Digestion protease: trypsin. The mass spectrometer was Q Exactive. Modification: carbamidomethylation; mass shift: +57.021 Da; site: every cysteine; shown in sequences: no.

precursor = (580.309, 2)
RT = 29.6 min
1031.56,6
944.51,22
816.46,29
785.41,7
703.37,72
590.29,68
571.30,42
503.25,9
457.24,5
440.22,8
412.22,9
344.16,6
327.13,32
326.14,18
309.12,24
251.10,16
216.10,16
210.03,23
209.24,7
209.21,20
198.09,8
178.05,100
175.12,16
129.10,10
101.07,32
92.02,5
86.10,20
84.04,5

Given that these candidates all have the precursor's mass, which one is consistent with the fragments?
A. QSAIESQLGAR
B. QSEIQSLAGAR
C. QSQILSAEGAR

Option C: QSQILSAEGAR.

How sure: 99%
Labelled peaks: 84.04 (imm. E-H2O), 86.10 (imm. L/I), 101.07 (a1), 175.12 (y1), 198.09 (b2-H2O), 216.10 (b2), 326.14 (b3-H2O), 327.13 (b3-NH3), 344.16 (b3), 440.22 (b4-NH3), 457.24 (b4), 503.25 (y5), 571.30 (parent-H2O++), 590.29 (y6), 703.37 (y7), 816.46 (y8), 944.51 (y9), 1031.56 (y10)